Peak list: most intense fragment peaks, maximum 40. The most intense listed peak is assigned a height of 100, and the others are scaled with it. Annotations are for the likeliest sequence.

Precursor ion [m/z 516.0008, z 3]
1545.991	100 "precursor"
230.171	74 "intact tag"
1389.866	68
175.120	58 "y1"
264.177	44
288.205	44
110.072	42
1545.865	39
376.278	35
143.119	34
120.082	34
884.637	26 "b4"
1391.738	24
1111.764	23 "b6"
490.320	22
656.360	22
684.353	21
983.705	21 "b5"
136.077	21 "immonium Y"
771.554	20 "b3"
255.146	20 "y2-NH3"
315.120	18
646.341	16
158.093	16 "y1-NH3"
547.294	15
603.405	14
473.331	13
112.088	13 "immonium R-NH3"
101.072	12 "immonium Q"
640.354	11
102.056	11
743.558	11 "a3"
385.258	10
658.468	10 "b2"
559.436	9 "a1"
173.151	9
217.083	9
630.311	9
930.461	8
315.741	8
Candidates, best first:
#1 [TMT6plex]-K[TMT6plex]ALLVQYPR: 0.99
Formula: C67[13C]8H126N16[15N]2O16 | Calculated mass: 1544.9808 Da | Precursor error: -0.2 ppm | Share of listed intensity explained: 43% | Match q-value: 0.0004 | Neutral mass: 1544.981 Da | Residues whose order the peaks leave open: K1-A2, Y7-P8

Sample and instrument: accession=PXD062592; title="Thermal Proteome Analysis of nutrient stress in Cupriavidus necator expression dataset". Sample origin: Cupriavidus necator H16. Conditions of this sample: strain: H16; material: cells. Protease: trypsin. Mass spectrometer used: Q Exactive. Note that fragments of known charge are reported as if singly charged.